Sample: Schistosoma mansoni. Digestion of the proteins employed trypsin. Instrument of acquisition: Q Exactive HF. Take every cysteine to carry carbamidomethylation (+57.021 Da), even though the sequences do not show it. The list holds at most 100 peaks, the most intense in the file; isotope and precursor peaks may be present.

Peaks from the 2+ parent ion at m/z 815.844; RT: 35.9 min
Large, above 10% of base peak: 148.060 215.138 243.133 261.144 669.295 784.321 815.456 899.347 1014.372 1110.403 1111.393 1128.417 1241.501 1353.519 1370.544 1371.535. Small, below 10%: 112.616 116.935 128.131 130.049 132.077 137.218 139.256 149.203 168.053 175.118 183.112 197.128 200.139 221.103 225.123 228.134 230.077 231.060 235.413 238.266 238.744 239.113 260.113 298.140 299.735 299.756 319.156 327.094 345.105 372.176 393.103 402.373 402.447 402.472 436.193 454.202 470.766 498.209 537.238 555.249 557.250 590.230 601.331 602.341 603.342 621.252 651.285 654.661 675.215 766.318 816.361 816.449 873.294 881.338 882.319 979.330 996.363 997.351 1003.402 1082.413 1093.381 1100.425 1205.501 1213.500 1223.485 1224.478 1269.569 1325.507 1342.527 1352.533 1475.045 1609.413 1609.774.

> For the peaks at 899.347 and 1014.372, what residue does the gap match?
Gap: 115.025 | Match: aspartate (D) | Residue mass: 115.027

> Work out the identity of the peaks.
148.06 → y1
261.14 → y2
239.11 → b2
454.20 → b4
555.25 → b5
669.30 → b6
784.32 → b7
899.35 → b8
1014.37 → b9
1128.42 → b10
1241.50 → b11
621.25 → b11(2+)
1370.54 → b12
130.05 → y1-H2O
243.13 → y2-H2O
372.18 → y3-H2O
221.10 → b2-H2O
436.19 → b4-H2O
537.24 → b5-H2O
651.29 → b6-H2O
881.34 → b8-H2O
882.32 → b8-NH3
996.36 → b9-H2O
997.35 → b9-NH3
1110.40 → b10-H2O
1111.39 → b10-NH3
1223.49 → b11-H2O
1224.48 → b11-NH3
1352.53 → b12-H2O
1353.52 → b12-NH3
1100.43 → a10
1213.50 → a11
200.14 → internal-NL-CO
228.13 → internal-NL
230.08 → internal-ND
231.06 → internal-DD
345.11 → internal-NDD

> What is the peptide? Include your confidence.
HTTNTNDDDNLELE
Chance of being right: 99%